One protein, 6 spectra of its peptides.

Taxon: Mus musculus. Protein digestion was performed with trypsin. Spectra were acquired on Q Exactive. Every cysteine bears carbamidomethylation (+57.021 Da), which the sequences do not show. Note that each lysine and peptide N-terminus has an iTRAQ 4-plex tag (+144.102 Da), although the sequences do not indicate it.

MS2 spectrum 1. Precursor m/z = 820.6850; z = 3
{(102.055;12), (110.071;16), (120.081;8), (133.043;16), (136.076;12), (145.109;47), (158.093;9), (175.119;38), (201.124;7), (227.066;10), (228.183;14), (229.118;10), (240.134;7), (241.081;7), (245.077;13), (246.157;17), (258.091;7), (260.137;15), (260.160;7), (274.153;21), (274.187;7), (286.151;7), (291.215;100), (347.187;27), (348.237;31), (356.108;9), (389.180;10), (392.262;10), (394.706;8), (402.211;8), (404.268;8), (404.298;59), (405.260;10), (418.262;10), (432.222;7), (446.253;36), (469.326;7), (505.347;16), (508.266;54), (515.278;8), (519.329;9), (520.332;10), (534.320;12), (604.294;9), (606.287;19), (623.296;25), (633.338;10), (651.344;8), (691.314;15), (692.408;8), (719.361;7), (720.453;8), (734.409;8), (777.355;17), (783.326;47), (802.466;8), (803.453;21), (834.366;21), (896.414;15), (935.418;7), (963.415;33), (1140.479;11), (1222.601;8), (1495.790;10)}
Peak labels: 102.06 imm. E; 133.04 imm. C(cam); 145.11 intact tag; 201.12 internal-EV-CO; 227.07 internal-ED-H2O; 229.12 internal-EV; 245.08 internal-ED; 274.19 y1-NH3; 291.22 y1; 347.19 b2; 348.24 y2; 418.26 a3; 446.25 b3; 508.27 y3; 606.29 b4; 623.30 y4; 777.36 b6; 783.33 y5; 834.37 b7; 896.41 y6; 935.42 a8; 963.42 b8; 1140.48 y8
Best match: MAVCGNGEVEEDEICDCGK - 99%

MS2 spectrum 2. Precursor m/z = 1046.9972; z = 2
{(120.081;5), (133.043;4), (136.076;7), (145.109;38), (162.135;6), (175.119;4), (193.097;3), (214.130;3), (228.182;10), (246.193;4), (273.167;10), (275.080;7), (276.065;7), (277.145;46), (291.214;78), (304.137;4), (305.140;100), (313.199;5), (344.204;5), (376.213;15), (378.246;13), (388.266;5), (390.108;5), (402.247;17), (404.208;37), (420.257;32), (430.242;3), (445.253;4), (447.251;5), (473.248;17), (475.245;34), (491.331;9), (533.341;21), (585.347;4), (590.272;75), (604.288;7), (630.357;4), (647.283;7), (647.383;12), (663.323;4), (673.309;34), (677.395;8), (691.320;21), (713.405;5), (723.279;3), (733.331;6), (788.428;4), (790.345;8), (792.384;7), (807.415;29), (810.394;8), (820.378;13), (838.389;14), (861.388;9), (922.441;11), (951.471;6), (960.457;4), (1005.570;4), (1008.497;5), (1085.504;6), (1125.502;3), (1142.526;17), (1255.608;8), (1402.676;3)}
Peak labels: 120.08 imm. F; 133.04 imm. C(cam); 136.08 imm. Y; 145.11 intact tag; 275.08 internal-CN; 276.07 internal-DC; 277.15 a1; 291.21 y1; 305.14 b1; 376.21 a2; 390.11 internal-DCN; 402.25 y2-H2O; 404.21 b2; 420.26 y2; 447.25 a3; 475.25 b3; 533.34 y3; 590.27 b4; 630.36 y4-NH3; 647.38 y4; 663.32 a5; 673.31 b5-H2O; 691.32 b5; 807.42 y5; 810.39 a6; 820.38 b6-H2O; 838.39 b6; 922.44 y6; 951.47 b7; 1008.50 b8; 1085.50 y7; 1125.50 y8-NH3; 1142.53 y8; 1255.61 y9; 1402.68 y10
Best match: CVADTFLGYDCNLEK - 99%

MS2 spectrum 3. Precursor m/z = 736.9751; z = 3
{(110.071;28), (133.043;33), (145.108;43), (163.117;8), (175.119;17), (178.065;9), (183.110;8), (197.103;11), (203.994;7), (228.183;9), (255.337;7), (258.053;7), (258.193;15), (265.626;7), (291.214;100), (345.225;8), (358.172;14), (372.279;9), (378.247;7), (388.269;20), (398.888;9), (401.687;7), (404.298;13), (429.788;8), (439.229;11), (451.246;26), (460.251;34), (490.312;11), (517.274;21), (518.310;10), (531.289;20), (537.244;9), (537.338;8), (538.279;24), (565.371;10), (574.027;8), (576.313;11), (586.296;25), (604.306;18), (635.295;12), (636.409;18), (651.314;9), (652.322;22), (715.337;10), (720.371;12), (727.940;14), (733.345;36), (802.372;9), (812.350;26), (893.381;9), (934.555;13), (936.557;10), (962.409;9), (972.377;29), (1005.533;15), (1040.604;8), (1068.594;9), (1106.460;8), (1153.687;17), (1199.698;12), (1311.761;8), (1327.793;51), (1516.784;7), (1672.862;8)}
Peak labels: 133.04 imm. C(cam); 145.11 intact tag; 258.19 b1; 291.21 y1; 345.23 b2; 451.25 y2; 460.25 b3; 517.27 b4; 538.28 y3; 576.31 a5; 586.30 b5-H2O; 604.31 b5; 635.30 y4-NH3; 652.32 y4; 715.34 b6-H2O; 733.35 b6; 812.35 y5; 893.38 b7; 962.41 b8-H2O; 972.38 y6; 1106.46 b10-H2O
Best match: LSDGSECSSGICCNSCK - 99%

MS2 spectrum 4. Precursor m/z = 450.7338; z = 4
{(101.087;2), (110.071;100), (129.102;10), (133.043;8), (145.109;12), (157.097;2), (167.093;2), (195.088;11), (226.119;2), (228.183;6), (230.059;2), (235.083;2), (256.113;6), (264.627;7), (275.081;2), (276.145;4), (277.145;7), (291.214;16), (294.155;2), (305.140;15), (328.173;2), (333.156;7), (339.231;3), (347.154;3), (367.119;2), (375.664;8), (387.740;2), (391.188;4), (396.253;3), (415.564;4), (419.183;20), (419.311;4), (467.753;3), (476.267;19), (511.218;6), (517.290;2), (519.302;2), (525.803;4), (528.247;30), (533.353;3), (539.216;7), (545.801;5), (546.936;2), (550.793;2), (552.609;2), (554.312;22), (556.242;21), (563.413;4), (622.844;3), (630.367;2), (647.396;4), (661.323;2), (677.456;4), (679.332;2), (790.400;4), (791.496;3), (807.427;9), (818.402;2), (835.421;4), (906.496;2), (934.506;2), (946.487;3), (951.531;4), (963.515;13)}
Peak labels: 110.07 imm. H; 129.10 internal-GV-CO; 133.04 imm. C(cam); 145.11 intact tag; 157.10 internal-GV; 167.09 internal-HG-CO; 195.09 internal-HG; 275.08 internal-CN; 277.15 a1; 291.21 y1; 294.16 internal-HGV; 305.14 b1; 339.23 y3++; 347.15 b4++; 375.66 b5++; 387.74 y4-NH3++; 391.19 a2; 396.25 y4++; 415.56 y8+++; 419.18 b2; 467.75 y5-NH3++; 476.27 y5++; 517.29 y6-NH3++; 525.80 y6++; 528.25 a3; 539.22 b3-NH3; 545.80 y7-NH3++; 554.31 y7++; 556.24 b3; 563.41 y2; 622.84 y8++; 661.32 internal-CNNK; 677.46 y3; 791.50 y4; 934.51 y5-NH3; 951.53 y5
Best match: CNHHGVCNNKK - 99%

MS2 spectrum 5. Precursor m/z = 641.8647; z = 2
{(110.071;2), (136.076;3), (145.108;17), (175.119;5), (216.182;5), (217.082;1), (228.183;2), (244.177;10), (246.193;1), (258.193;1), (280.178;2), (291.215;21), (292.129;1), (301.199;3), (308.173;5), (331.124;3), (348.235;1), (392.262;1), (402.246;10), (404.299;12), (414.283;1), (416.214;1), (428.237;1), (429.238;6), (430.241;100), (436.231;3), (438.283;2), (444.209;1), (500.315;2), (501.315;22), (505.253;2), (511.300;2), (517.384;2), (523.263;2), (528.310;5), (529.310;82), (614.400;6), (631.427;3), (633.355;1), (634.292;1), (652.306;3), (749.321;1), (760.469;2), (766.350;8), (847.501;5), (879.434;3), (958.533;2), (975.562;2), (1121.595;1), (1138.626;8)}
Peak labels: 136.08 imm. Y; 145.11 intact tag; 280.18 a1; 291.22 y1; 308.17 b1; 331.12 internal-SEN; 404.30 y2; 436.23 b2; 444.21 internal-SENI; 505.25 b3-H2O; 517.38 y3; 523.26 b3; 614.40 y4-NH3; 631.43 y4; 633.36 p-NH3++; 634.29 b4-H2O; 652.31 b4; 749.32 b5-NH3; 760.47 y5; 766.35 b5; 847.50 y6; 879.43 b6; 958.53 y7-NH3; 975.56 y7
Best match: YQSENILK - 99%

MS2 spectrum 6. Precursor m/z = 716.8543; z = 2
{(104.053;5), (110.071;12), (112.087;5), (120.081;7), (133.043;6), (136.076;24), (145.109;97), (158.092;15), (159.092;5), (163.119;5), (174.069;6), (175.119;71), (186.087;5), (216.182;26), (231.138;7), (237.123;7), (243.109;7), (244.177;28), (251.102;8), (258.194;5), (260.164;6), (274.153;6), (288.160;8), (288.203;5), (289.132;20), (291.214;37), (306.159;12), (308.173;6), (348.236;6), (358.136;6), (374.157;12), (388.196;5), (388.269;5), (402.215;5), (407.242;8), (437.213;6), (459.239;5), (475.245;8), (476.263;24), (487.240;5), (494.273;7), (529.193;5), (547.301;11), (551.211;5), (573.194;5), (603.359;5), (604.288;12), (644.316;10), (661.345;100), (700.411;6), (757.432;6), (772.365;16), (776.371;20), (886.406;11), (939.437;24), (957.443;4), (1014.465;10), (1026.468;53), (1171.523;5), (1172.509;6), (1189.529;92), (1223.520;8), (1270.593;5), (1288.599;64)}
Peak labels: 104.05 imm. M; 112.09 imm. R-NH3; 136.08 imm. Y; 145.11 intact tag; 158.09 y1-NH3; 175.12 y1; 186.09 internal-NA; 216.18 a1; 243.11 internal-NAG; 244.18 b1; 251.10 internal-YS; 274.15 y5++; 289.13 y2-NH3; 306.16 y2; 358.14 internal-DNAG; 402.22 y3-NH3; 407.24 b2; 459.24 y4-NH3; 476.26 y4; 494.27 b3; 529.19 internal-YSYD; 547.30 y5; 644.32 y6-NH3; 661.35 y6; 772.37 b5; 776.37 y7; 886.41 b6; 939.44 y8; 957.44 b7; 1014.47 b8; 1026.47 y9; 1171.52 y10-H2O; 1172.51 y10-NH3; 1189.53 y10
Best match: VYSYDNAGIMR - 99%

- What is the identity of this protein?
  Disintegrin and metalloproteinase domain-containing protein 2 (Adam2, Q60718).

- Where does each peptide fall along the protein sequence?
  VYSYDNAGIMR (78-88), MAVCGNGEVEEDEICDCGK (389-407), LSDGSECSSGICCNSCK (425-441), YQSENILK (552-559), CVADTFLGYDCNLEK (609-623), CNHHGVCNNKK (624-634).

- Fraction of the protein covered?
  11% (81 of 735 residues).